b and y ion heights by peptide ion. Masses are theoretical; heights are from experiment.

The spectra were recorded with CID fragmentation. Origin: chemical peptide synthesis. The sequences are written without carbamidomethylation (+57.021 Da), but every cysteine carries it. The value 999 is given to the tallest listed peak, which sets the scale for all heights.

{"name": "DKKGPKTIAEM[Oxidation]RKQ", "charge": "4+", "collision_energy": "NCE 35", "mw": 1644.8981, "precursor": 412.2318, "productMz": [138.089,144.429,147.076,176.104,186.616,193.441,215.126,216.140,218.803,236.455,244.129,252.485,260.134,263.653,275.171,289.658,290.180,297.829,313.859,327.700,331.511,354.179,356.873,372.224,378.224,389.697,405.885,425.568,429.246,431.272,434.766,446.239,457.919,468.266,470.285,496.763,500.617,510.964,526.298,534.806,560.811,578.308,608.324,609.337,637.848,654.393,686.374,701.895,707.350,750.422,755.441,778.388,868.525,891.472,939.562,992.519,1068.605], "int": [1,1,138,4,8,4,44,16,1,8,72,5,1,12,43,746,746,19,36,397,41,102,36,99,55,351,6,320,44,40,34,397,130,999,122,473,225,127,199,481,100,36,13,35,125,74,7,24,33,2,4,36,10,6,2,1,1], "label": ["y2++","y3+++","y1","b5+++","b3++","y4+++","b4++","y3++","b6+++","y5+++","b2","b7+++","y6+++","b5++","y2","y4++","b8+++","y7+++","b9+++","b6++","y8+++","y5++","b10+++","b3","b7++","y6++","b11+++","y11+++","b4","y3","b8++","y7++","b12+++","y12+++","b9++","y8++","b13+++","y13+++","b5","b10++","y9++","y4","b11++","y10++","y11++","b6","b12++","y12++","y5","b13++","b7","y6","b8","y7","b9","y8","b10"]}

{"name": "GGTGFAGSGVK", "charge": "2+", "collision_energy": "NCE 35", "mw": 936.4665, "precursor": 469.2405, "productMz": [147.113,216.098,224.132,246.181,273.119,303.203,333.184,361.695,390.235,412.219,420.188,440.730,447.256,491.225,518.293,548.246,635.278,665.362,692.300,722.383,791.368,823.431], "int": [193,200,38,63,190,139,36,20,105,707,289,34,964,286,999,40,53,478,73,478,548,30], "label": ["y1","b3","y5++","y2","b4","y3","y7++","y8++","y4","y9++","b5","y10++","y5","b6","y6","b7","b8","y7","b9","y8","b10","y9"]}

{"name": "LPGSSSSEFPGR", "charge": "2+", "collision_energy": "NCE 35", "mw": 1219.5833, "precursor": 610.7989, "productMz": [175.119,211.144,232.140,268.166,329.193,355.198,390.188,433.704,442.230,476.262,477.220,505.731,529.262,554.257,605.304,692.336,745.336,779.368,866.400,892.405,953.432,989.457,1010.454,1046.479,1107.506], "int": [6,12,7,8,112,66,12,9,25,105,39,25,22,999,52,115,35,116,69,47,41,42,179,20,18], "label": ["y1","b2","y2","b3","y3","b4","y7++","y8++","b5","y4","y9++","y10++","b6","y11++","y5","y6","b8","y7","y8","b9","y9","b10","y10","b11","y11"]}

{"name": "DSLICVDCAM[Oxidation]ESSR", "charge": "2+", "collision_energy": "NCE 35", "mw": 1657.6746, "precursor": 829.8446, "productMz": [262.151,316.150,349.183,429.234,478.226,486.181,589.265,615.731,625.261,672.273,688.333,696.298,728.815,772.331,803.360,856.329,963.391,971.356,1034.428,1070.424,1181.464,1230.455,1310.506,1343.539,1397.538,1456.623,1484.570], "int": [22,113,64,167,117,6,87,122,152,319,195,114,167,31,120,186,61,814,67,308,82,999,90,62,48,2,21], "label": ["y2","b3","y3","b4","y4","y8++","b5","y10++","y5","y11++","b6","y6","y12++","y13++","b7","y7","b8","y8","b9","y9","b10","y10","b11","y11","b12","y12","b13"]}

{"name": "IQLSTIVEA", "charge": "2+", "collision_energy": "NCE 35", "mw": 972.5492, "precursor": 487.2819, "productMz": [219.098,242.150,318.166,355.234,431.250,532.298,543.314,619.330,656.398,732.414,755.466,860.472,884.509], "int": [368,55,552,192,256,120,206,117,979,33,999,85,316], "label": ["y2","b2","y3","b3","y4","y5","b5","y6","b6","y7","b7","y8","b8"]}

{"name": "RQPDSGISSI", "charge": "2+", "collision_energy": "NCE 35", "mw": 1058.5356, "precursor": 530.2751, "productMz": [219.134,285.167,306.166,321.154,377.696,382.220,419.250,421.212,464.728,476.271,497.247,563.304,584.279,641.300,678.330,754.384,775.383,841.416,903.442,928.448], "int": [282,195,310,2,107,28,36,110,557,88,118,35,70,90,6,999,211,549,6,234], "label": ["y2","b2","y3","b6++","b7++","b3","y4","b8++","b9++","y5","b4","y6","b5","b6","y7","b7","y8","b8","y9","b9"]}